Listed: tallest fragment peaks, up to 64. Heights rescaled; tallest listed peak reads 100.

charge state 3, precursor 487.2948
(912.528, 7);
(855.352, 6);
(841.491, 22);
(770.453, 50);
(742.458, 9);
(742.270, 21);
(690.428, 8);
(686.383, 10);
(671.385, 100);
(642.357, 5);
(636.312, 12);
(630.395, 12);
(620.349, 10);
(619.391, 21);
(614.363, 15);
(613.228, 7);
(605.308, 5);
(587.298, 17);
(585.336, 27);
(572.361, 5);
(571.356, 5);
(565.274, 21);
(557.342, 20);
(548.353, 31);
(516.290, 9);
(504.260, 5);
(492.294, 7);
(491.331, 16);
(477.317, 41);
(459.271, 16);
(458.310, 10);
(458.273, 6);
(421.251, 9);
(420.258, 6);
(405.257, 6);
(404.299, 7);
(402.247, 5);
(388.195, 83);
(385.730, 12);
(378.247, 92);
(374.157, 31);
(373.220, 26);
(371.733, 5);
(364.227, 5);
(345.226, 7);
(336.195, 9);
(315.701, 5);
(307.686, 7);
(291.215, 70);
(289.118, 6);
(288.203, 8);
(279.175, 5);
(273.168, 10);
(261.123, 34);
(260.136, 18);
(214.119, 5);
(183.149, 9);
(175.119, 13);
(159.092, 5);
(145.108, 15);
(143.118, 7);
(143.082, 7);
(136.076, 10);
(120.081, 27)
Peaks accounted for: 671.39 is b6, 378.25 is y2, 291.22 is y1, 770.45 is b7, 477.32 is y3, 548.35 is y4, 373.22 is b2, 841.49 is b8, 619.39 is y5, 557.34 is b4, 260.14 is b1, 145.11 is intact tag, 614.36 is b5, 458.31 is a3, 742.46 is a7, 690.43 is y6, 345.23 is a2, 143.08 is int AA, 912.53 is b9, 214.12 is int GGV
Rank 1: (itraq4)-DLLAGGVAAAVSK(itraq4)
ID confidence: 99%
Elemental formula: C59[13C]6H114N16[15N]2O19 | From protein: ADP/ATP translocase 4 (Slc25a31, Q3V132) | Protein positions: 24-36 | Taxon: Mus musculus | Residues whose order the peaks leave open: L3-A4

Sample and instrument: The sample material stems from Mus musculus. Experimental condition: material: sperm; itraq mix: Cmtm4 knockout and wild type. Proteolysis: trypsin. The instrument used was Q Exactive.